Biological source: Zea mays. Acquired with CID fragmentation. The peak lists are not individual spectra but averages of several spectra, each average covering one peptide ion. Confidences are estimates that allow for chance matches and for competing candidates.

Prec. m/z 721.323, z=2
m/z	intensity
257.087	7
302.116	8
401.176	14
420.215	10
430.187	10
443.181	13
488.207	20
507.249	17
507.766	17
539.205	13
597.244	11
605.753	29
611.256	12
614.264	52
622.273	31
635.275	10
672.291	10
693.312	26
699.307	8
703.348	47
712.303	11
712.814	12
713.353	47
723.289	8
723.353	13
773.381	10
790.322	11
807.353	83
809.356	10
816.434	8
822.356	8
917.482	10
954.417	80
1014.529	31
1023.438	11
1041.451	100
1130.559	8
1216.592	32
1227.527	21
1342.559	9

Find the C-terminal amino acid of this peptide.
It is lysine (K).

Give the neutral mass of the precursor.
1440.631 Da, which is the difference m/z − 1.00728 multiplied by 2.

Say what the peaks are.
y3 +WSK: 420.215
y4 +S: 507.249
y5 +D: 622.273
y6 +A: 693.312
y7 +N: 807.353
y8 +F: 954.417
y9 +S: 1041.451
y10 +W: 1227.527
y10++: 614.264
y11 +D: 1342.559
b3 +VDW: 401.176
b4 +S: 488.207
b5 +F: 635.275
y7-NH3: 790.322
y9-H2O: 1023.438
y10-NH3++: 605.753
parent-H2O++: 712.303
parent-H2O++ isotope: 712.814

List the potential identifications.
VDWSFNADSWSK [99%]